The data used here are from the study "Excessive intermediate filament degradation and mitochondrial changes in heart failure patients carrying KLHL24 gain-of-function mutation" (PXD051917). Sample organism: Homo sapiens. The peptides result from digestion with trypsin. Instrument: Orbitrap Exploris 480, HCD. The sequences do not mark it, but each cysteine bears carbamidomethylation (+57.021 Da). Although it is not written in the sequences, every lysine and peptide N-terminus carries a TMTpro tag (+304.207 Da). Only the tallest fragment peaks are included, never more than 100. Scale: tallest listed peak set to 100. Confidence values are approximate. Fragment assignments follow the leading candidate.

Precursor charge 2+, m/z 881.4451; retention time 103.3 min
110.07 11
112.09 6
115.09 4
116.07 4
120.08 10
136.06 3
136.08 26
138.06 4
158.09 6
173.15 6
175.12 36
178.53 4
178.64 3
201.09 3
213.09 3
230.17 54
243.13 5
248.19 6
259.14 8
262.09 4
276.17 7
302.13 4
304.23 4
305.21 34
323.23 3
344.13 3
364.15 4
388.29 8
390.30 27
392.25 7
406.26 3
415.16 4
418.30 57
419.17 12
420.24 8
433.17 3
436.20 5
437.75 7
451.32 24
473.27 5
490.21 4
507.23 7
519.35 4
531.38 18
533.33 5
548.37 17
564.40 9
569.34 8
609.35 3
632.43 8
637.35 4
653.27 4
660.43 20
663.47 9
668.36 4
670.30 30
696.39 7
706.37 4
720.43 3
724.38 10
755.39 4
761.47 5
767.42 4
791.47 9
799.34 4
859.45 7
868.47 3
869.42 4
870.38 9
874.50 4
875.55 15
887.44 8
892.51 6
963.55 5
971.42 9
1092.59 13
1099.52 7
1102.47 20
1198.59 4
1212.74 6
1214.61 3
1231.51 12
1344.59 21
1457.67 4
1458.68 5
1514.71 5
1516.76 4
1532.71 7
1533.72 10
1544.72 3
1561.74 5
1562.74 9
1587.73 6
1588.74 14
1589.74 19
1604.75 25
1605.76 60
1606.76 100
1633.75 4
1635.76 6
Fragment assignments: R-NH3 immonium at 112.09 | Y immonium at 136.08 | y1-NH3 at 158.09 | y1 at 175.12 | y2-NH3 at 259.14 | y2 at 276.17 | TAE internal at 302.13 | intact tag at 305.21 | AEY internal at 364.15 | a1 at 390.30 | b1 at 418.30 | y3-NH3 at 419.17 | EMTA internal at 433.17 | y3 at 436.20 | y4-NH3 at 490.21 | y4 at 507.23 | b2 at 531.38 | a3 at 632.43 | y5-NH3 at 653.27 | b3 at 660.43 | y5 at 670.30 | b4 at 791.47 | y6 at 799.34 | y7 at 870.38 | b5-H2O at 874.50 | b5 at 892.51 | b6 at 963.55 | y8 at 971.42 | b7 at 1092.59 | y9 at 1102.47 | y10 at 1231.51 | y11 at 1344.59
First choice: LIEMTAEYACTR, 0.99
Modified residues: only the fixed ones
Formula: C69[13C]7H125N17[15N]2O24S2
Precursor mass error: -0.3 ppm
Share of listed intensity explained: 41%
Bonds covered: 11 of 11
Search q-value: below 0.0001
Protein's organism: Homo sapiens